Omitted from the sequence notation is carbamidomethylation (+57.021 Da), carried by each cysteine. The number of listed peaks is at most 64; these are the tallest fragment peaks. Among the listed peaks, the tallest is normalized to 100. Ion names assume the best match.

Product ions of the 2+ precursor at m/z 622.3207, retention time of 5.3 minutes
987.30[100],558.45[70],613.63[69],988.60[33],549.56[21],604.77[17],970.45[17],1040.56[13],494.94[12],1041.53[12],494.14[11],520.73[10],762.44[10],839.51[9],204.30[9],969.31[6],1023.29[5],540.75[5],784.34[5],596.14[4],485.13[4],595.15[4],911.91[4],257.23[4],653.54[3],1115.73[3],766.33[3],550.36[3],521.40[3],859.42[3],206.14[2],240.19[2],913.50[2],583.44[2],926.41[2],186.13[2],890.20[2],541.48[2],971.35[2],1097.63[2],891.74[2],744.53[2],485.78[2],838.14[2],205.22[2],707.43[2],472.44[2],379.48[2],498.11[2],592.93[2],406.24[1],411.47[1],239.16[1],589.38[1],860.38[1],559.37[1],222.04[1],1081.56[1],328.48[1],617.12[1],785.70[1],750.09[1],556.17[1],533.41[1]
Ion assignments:
* 204.30 = y(2)
* 762.44 = y(8)
* 987.30 = y(11)
* 494.14 = y(11) 2+
* 1115.73 = y(12)
* 558.45 = y(12) 2+
* 257.23 = b(2)
* 653.54 = b(7)
* 1040.56 = b(11)
* 186.13 = y(2)-H2O
* 970.45 = y(11)-NH3
* 240.19 = b(2)-NH3
* 521.40 = b(6)-H2O
* 520.73 = b(11) 2+ or y(5)
* 549.56 = b(12) 2+ or y(12)-H2O 2+
* 613.63 = precursor-H2O 2+
* 971.35 = y(11)-NH3 iso1
Proposed peptide: KKPGAGNANSN[Deamidated]GK (very likely, 90%)
Chemical formula: C50H86N18O19 | Monoisotopic mass: 1242.6317 Da | Mass error: -3.9 ppm | Cleavages seen: 5 of 12 | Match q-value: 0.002 | Protein match: Metabotropic glutamate receptor 1 (Grm1, P97772) | Protein's organism: Mus musculus | Measured neutral mass: 1242.627 Da

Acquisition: The biological source of the sample is Mus musculus. The sample: material: cerebellum; treatment: immunoprecipitation with anti-mGlu1α antibody. Proteolysis was carried out with trypsin. Note that the data were acquired on LTQ Orbitrap with CID fragmentation. Fragments were measured at unit resolution, so match them within 0.5 m/z.